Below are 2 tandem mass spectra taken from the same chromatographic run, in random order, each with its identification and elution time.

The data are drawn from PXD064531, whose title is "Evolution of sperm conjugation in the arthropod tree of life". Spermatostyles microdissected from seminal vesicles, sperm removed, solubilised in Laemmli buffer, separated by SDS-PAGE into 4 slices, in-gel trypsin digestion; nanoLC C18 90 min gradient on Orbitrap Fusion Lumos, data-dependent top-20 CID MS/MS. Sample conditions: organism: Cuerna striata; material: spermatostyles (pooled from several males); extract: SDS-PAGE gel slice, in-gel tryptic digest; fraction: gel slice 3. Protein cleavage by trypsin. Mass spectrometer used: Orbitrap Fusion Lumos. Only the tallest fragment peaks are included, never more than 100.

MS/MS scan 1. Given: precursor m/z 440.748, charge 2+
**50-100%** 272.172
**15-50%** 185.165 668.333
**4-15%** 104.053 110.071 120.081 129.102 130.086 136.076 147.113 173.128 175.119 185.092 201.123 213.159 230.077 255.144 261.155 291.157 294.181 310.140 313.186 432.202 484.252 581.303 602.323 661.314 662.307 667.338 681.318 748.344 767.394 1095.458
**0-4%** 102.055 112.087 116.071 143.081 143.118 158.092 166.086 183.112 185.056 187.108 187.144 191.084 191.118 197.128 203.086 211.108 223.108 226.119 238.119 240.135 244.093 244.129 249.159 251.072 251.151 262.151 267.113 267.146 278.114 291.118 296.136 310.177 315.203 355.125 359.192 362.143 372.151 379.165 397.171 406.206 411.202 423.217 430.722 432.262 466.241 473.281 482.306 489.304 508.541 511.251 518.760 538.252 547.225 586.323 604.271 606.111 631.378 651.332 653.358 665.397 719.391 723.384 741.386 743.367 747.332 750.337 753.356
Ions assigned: 175.119 y1+ +R; 272.172 y2+ +P; 484.252 y4+ +PD; 581.303 y5+ +P; 291.157 y5++; 668.333 y6+ +S; 213.159 b2+ +IV; 158.092 y1-NH3+; 255.144 y2-NH3+; 466.241 y4-H2O+; 185.165 a2+; 185.092 internal SP; 187.108 internal VS; 310.140 internal PPD; 397.171 internal SPPD; 112.087 Imm-R-NH3
Sequence: IVSPPDPR, probability 0.99
Retention time: 43.3 min

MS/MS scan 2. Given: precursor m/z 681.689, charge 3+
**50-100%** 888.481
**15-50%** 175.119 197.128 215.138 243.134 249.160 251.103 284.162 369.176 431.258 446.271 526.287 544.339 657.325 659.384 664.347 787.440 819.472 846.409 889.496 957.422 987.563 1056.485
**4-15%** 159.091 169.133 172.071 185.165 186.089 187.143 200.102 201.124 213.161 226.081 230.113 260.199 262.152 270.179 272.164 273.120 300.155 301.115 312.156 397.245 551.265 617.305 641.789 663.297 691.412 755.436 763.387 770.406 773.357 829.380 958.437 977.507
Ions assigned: 175.119 y1+ +R; 262.152 y2+ +S; 446.271 y4+ +AI; 659.384 y6+ +NV; 787.440 y7+ +Q; 888.481 y8+ +T; 987.563 y9+ +V; 284.162 b3+ +SPV; 397.245 b4+ +L; 526.287 b5+ +E; 657.325 b6+ +M; 829.380 b8+ +N[Deamidated]G; 957.422 b9+ +Q; 1056.485 b10+ +V; 770.406 y7-NH3+; 169.133 internal PV-CO; 185.165 internal VL-CO; 186.089 internal GQ; 197.128 internal PV; 201.124 internal VT; 213.161 internal VL; 215.138 internal LE-CO; 230.113 internal TQ; 243.134 internal LE; 301.115 internal N[Deamidated]GQ
Sequence: SPVLEMN[Deamidated]GQVVTQNVAISR, probability 0.95
Retention time: 82.3 min